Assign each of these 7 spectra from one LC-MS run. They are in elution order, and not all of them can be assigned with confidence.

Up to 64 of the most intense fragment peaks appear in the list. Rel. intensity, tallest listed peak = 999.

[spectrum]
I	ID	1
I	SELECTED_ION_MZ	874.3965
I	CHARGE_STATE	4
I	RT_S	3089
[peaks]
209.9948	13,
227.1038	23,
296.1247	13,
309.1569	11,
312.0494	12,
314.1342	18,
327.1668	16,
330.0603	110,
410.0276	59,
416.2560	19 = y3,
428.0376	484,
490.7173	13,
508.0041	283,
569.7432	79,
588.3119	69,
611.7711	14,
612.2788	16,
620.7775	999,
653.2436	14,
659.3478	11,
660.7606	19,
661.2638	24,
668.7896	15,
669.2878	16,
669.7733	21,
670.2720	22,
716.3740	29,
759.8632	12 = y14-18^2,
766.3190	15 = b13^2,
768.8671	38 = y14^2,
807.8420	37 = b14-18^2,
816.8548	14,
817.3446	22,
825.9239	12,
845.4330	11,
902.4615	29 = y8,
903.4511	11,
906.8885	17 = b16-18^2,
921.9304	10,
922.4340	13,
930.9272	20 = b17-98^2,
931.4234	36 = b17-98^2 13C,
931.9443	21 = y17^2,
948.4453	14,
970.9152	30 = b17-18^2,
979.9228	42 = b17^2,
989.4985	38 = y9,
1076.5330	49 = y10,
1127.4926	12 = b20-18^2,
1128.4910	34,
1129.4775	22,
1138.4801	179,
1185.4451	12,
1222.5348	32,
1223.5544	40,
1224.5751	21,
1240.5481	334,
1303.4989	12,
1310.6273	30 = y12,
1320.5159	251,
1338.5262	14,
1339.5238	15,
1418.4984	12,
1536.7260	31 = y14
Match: R(+6)TNSDSALHQS(ph)TM(ox)TPTQPESFSSGSQDVHQK(+4)
Estimated confidence: less likely, 25%
Alternative assignments: R(+6)TNS(ph)DSALHQSTM(ox)TPTQPESFSSGSQDVHQK(+4) (less likely, 20%); R(+6)TNSDS(ph)ALHQSTM(ox)TPTQPESFSSGSQDVHQK(+4) (less likely, 15%); R(+6)T(ph)NSDSALHQSTM(ox)TPTQPESFSSGSQDVHQK(+4) (less likely, 10%)

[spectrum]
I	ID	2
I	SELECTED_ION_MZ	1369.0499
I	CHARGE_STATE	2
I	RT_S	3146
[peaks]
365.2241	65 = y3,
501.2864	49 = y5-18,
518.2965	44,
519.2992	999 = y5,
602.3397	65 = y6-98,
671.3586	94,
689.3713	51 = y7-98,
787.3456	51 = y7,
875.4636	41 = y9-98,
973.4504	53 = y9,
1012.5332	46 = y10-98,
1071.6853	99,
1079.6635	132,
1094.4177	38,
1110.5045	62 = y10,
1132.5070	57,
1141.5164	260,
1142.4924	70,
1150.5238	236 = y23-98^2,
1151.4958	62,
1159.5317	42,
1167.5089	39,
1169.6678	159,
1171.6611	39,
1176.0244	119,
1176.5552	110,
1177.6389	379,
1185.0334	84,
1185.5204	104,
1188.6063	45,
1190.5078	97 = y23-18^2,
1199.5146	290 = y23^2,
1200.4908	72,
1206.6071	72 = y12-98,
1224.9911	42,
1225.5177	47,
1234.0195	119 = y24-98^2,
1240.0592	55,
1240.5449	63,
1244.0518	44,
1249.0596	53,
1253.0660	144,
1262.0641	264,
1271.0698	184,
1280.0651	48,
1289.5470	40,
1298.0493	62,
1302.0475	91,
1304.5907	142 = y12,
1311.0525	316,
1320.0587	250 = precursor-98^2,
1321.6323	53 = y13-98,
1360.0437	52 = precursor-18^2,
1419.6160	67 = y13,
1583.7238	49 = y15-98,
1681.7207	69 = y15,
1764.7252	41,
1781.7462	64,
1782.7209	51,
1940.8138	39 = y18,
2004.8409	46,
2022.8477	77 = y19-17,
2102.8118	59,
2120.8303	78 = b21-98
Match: ATS(ph)PSSSVSGDFDDGHHSVST(ph)PGPSR(+6)
Estimated confidence: highly likely, 85%
Alternative assignments: none close
Precursor mass error: +2.0 ppm | Share of listed intensity explained: 46% | Cleavages seen: 10 of 25 | Protein's organism: Homo sapiens | Order not fixed by the main ion series: A1-S3, P4-V8, S9-D11, F12-D13, G15-H16, S18-V19, S20-T21, P22-G23, P24-R26

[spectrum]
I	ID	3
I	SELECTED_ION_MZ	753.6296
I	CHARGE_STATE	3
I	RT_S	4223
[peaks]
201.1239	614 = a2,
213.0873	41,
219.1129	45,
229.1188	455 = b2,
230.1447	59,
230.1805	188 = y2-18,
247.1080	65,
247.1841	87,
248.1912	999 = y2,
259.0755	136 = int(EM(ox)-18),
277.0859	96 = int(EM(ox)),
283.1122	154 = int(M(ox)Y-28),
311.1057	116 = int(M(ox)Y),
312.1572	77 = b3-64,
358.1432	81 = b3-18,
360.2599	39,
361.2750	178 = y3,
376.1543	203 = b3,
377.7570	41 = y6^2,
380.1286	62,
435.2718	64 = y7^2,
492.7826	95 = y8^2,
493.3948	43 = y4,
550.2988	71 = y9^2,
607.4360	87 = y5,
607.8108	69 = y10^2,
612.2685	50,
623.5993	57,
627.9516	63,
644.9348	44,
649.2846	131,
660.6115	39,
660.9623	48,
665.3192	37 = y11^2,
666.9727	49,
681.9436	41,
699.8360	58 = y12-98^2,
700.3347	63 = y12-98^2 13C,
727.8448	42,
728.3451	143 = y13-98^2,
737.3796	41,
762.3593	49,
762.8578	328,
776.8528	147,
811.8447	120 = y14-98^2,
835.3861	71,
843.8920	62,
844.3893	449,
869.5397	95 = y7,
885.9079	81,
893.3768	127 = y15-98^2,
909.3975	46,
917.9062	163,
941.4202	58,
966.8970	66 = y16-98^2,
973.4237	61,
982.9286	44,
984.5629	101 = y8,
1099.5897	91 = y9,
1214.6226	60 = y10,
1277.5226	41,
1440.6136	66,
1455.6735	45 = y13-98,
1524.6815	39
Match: VEM(ox)YS(ph)GS(ph)DDDDDFNK(+4)LPK(+4)
Estimated confidence: highly likely, 95%
Alternative assignments: none close
Precursor mass error: +2.4 ppm | Share of listed intensity explained: 64% | Cleavages seen: 12 of 17 | Protein's organism: Homo sapiens | Order not fixed by the main ion series: V1-E2, Y4-S7, P17-K18

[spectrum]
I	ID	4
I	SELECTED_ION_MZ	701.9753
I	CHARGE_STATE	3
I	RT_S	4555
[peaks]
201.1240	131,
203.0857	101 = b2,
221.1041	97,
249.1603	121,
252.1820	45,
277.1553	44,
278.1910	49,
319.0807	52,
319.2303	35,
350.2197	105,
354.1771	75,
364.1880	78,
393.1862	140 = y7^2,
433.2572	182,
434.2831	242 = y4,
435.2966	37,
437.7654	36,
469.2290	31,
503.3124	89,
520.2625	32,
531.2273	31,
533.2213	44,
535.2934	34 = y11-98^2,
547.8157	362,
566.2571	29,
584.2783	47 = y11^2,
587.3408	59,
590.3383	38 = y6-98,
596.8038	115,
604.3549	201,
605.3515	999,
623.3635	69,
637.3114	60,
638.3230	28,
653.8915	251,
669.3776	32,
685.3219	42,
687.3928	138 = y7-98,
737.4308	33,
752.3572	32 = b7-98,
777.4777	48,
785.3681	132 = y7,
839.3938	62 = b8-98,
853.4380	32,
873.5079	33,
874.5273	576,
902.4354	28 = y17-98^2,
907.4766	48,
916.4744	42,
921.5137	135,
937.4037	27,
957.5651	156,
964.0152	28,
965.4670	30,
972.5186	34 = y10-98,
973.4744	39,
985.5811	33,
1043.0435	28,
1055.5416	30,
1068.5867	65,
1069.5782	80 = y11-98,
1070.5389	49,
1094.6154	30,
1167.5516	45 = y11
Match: AMVS(ph)PFHSPPSTPSS(ph)PGVR(+6)
Estimated confidence: more likely than not, 80%
Alternative assignments: AMVS(ph)PFHSPPSTPS(ph)SPGVR(+6) (less likely, 5%)
Protein's organism: Homo sapiens

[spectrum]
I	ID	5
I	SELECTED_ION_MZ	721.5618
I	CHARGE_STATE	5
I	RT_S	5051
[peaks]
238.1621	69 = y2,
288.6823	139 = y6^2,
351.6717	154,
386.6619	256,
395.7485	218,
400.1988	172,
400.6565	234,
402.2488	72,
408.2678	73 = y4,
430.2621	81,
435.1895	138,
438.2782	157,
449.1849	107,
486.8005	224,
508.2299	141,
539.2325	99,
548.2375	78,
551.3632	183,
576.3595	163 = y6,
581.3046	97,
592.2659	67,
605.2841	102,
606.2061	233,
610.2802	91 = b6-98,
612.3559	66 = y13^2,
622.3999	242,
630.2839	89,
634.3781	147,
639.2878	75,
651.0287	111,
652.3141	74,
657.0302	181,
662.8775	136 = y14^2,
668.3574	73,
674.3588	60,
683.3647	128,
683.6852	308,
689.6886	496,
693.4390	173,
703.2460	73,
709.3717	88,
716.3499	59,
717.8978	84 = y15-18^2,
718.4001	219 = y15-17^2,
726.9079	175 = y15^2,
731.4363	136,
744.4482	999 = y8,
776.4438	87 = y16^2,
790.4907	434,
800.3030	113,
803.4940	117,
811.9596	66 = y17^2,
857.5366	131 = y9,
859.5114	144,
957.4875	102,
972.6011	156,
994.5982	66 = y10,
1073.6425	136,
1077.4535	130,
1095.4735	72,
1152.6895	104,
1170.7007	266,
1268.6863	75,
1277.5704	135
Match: SS(ph)PQLDPLR(+6)K(+4)S(ph)PTM(ox)EQAVQTASAHLPAPAAVGR(+6)
Estimated confidence: about even, 45%
Alternative assignments: S(ph)SPQLDPLR(+6)K(+4)S(ph)PTM(ox)EQAVQTASAHLPAPAAVGR(+6) (less likely, 30%); S(ph)S(ph)PQLDPLR(+6)K(+4)SPTM(ox)EQAVQTASAHLPAPAAVGR(+6) (less likely, 5%)

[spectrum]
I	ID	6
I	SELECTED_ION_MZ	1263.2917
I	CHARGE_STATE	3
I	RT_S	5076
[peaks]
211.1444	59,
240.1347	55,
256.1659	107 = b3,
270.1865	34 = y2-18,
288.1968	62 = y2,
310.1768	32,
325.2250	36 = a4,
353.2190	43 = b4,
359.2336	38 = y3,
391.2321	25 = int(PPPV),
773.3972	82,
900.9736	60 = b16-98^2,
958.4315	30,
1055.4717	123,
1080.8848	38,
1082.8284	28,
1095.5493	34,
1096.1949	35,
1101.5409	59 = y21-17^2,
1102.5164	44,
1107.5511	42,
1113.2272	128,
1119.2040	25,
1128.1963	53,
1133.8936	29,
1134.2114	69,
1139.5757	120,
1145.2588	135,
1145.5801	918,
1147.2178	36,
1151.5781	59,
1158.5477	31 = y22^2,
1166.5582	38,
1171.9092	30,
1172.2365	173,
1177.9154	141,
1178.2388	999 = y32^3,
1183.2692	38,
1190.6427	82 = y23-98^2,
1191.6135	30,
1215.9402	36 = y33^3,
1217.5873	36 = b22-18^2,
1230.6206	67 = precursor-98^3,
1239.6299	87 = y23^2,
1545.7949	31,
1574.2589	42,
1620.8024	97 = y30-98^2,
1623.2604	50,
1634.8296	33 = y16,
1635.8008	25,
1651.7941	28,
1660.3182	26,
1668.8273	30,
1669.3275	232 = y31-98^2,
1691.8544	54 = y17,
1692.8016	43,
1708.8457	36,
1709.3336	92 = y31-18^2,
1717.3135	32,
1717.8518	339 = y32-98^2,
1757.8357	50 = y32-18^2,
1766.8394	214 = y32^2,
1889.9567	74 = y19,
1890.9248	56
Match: AAIPPPVYEEQDR(+6)PR(+6)S(ph)PTGPSNSFLANMGGTVAHK(+4)
Estimated confidence: highly likely, 90%
Alternative assignments: none close
Precursor mass error: +0.1 ppm | Share of listed intensity explained: 50% | Cleavages seen: 10 of 34 | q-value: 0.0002 | Protein's organism: Homo sapiens | Order not fixed by the main ion series: P5-D12, P14-S16, P17-T18, P20-V32, H34-K35

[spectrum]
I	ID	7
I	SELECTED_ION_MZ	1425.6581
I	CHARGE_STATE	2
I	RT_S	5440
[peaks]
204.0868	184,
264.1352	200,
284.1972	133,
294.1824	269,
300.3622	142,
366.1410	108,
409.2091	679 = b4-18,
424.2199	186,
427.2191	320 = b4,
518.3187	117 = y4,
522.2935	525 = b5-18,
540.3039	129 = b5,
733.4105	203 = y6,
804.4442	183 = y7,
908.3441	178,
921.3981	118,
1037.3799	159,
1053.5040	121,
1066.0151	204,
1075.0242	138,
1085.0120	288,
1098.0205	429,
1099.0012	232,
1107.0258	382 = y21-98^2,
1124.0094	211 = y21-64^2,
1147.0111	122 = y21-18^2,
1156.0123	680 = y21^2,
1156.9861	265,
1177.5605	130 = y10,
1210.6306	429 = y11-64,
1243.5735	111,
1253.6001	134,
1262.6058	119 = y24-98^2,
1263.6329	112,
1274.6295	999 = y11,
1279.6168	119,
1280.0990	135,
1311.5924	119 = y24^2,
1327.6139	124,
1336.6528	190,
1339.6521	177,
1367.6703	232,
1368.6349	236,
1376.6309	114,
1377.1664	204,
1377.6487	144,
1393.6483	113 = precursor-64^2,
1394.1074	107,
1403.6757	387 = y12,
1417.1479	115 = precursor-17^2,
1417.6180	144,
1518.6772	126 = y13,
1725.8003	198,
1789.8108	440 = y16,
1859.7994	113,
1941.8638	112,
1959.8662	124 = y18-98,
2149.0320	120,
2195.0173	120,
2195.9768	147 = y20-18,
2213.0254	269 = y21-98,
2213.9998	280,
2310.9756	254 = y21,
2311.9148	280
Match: DLPTIPGVTS(ph)PSSDEPPM(ox)EASQSHLR(+6)
Estimated confidence: more likely than not, 80%
Alternative assignments: DLPTIPGVT(ph)SPSSDEPPM(ox)EASQSHLR(+6) (less likely, 10%)
Protein's organism: Homo sapiens

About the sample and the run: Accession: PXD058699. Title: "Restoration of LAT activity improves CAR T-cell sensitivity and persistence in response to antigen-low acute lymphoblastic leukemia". Sample organism: Homo sapiens. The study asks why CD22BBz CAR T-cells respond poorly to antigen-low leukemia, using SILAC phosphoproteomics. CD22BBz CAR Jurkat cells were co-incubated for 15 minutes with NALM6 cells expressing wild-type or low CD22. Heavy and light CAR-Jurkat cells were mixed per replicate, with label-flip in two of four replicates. Conditions of this sample: strain: Jurkat (CD22BBz CAR clone) co-incubated with NALM6; material: cells; time: 15 min co-incubation; extract: phosphopeptides (TiO2 and Fe-NTA enrichment); fraction: high pH fraction 11. Cleaved with trypsin. Note that the data were acquired on Q Exactive HF-X with HCD fragmentation.